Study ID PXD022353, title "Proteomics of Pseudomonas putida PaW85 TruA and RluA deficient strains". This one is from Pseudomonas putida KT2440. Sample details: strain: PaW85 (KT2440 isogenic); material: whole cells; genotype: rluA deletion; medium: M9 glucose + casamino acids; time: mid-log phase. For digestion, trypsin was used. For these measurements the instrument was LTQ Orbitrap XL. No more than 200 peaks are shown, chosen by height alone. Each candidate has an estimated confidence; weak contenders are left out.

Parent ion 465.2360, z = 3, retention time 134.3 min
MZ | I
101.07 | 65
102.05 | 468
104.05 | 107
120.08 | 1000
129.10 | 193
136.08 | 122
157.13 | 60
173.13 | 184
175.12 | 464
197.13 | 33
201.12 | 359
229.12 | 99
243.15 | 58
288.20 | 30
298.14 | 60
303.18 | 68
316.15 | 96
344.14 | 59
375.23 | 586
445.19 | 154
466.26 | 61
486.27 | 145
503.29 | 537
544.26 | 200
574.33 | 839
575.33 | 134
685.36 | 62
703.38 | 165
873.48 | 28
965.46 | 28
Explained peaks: y1 +R 175.12, y2 +I 288.20, y3 +S 375.23, y4 +Q 503.29, y5 +A 574.33, y6 +E 703.38, y8 +DF 965.46, b2 +VT 201.12, b3 +D 316.15, b5 +LD 544.26, y4-NH3 486.27, y4-H2O 2+ 243.15, y6-H2O 685.36, b3-H2O 298.14, a2 173.13, internal-DL 229.12, internal-DLD 344.14, internal-TDLD 445.19, imm(Q) 101.07, imm(E) 102.05, imm(F) 120.08, y5 M+1 575.33
Top candidate: VTDLDFEAQSIR
ID confidence: almost certain, 99%
Modifications: none; Molecular formula: C60H96N16O22; Theoretical neutral mass: 1392.6885 Da; Cleavages seen: 10 of 11; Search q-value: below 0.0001; Protein match: 3-hydroxyacyl-[acyl-carrier-protein] dehydratase FabZ (fabZ, Q88MG9); Taxon: Pseudomonas putida; Precursor neutral mass: 1392.686 Da